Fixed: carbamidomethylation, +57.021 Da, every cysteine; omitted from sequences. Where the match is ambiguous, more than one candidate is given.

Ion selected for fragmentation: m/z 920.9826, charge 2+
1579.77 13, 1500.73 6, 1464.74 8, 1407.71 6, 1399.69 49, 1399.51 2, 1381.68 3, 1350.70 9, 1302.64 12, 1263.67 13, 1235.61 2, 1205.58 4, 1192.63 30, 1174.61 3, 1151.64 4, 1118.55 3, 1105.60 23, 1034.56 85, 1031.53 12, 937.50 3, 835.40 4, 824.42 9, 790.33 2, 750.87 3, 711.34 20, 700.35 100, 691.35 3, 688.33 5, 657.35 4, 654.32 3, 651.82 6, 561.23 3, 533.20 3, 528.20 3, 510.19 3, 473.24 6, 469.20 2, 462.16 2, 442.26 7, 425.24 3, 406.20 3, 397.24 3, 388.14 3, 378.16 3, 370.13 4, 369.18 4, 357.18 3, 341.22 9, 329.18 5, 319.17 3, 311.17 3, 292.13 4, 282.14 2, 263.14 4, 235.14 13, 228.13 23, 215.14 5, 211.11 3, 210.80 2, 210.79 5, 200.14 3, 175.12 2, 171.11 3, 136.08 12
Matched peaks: 175.12 is y1, 319.17 is y3, 473.24 is y5, 688.33 is y8, 835.40 is y9, 1031.53 is y11, 1118.55 is y12, 1205.58 is y13, 1302.64 is y14, 651.82 is y14++, 1399.69 is y15, 700.35 is y15++, 1500.73 is y16, 750.87 is y16++, 228.13 is b2, 341.22 is b3, 442.26 is b4, 1381.68 is y15-H2O, 691.35 is y15-H2O++, 211.11 is b2-NH3, 425.24 is b4-NH3, 1192.63 is b12-H2O, 1350.70 is b14-H2O, 200.14 is a2, 215.14 is int IT, 282.14 is int PPS, 311.17 is int NIT-H2O, 329.18 is int NIT, 369.18 is int PPSS
Best match: LNITPPSSPVFGGTPGSGR
Match confidence: 99%
Formula: C81H129N23O26
Calculated mass: 1839.9479 Da
Explained intensity: 54%
Bonds covered: 12 of 18
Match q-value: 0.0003
Protein: Lamin-A-like isoform X2 (LOC116306100, A0A6P8IXY5)
Looks chimeric with: VYDGGSASAPLLGTFSGSR, charge 2, m/z 921.45; its peaks: 263.14 is b2, 378.16 is b3, 406.20 is y4, 654.32 is y6, 711.34 is y7, 824.42 is y8, 937.50 is y9, 1034.56 is y10, 1105.60 is y11, 1263.67 is y13, 1407.71 is y15, 1464.74 is y16, 1579.77 is y17

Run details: The origin of the sample is Actinia fragacea. Cleaved with trypsin. Instrument of acquisition: Q Exactive HF.